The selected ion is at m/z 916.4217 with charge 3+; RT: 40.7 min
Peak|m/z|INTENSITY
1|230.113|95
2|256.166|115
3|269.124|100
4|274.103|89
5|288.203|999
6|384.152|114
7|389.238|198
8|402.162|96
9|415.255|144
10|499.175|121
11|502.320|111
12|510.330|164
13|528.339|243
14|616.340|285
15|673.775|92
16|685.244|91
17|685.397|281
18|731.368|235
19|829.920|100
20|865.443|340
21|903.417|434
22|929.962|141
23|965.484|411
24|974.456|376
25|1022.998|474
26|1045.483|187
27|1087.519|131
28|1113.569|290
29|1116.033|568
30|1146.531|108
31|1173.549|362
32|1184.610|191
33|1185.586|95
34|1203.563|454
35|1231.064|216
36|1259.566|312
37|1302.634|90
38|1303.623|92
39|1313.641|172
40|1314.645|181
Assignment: AGTGDDGEDAEATRVVGTAAGDDAAADLR
Conf.: probable, 90%
Modifications: none
Precursor mass error: +5.6 ppm
Matched intensity: 76%
Cleavages seen: 20 of 28
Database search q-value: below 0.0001
From protein: non-specific serine/threonine protein kinase (FRAAL6867, Q0RAQ0)
Position in protein: 230-258
Order not fixed by the main ion series: A1-T3, T13-R14, G21-D22, A24-D27, L28-R29
Fragment annotation: 230.113 is b3, 269.124 is b4-H2O, 274.103 is internal-TGD, 288.203 is y2, 384.152 is b5-H2O, 402.162 is b5, 499.175 is b6-H2O, 616.340 is y6, 673.775 is b14^2+, 685.244 is b8-H2O, 731.368 is y7, 829.920 is y17^2+, 865.443 is y18^2+, 903.417 is y9, 929.962 is y19^2+, 965.484 is y20^2+, 974.456 is y10, 1022.998 is y21^2+, 1045.483 is y11, 1087.519 is y22^2+, 1116.033 is y23^2+, 1146.531 is y12, 1173.549 is y24^2+, 1203.563 is y13, 1231.064 is y25^2+, 1259.566 is y26^2+, 1302.634 is y14
Apparently also in the isolation window: AALYVEAGGEGQPGLATAR (2+), giving 256.166 is b3, 685.397 is y7, 1113.569 is y12, 1313.641 is y14

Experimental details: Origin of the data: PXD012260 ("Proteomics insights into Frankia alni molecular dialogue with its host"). The biological source of the sample is Frankia alni ACN14a. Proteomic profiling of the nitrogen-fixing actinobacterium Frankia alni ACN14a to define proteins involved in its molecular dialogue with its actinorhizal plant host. Experimental condition: strain: ACN14a. enzyme=trypsin. Instrument: Q Exactive.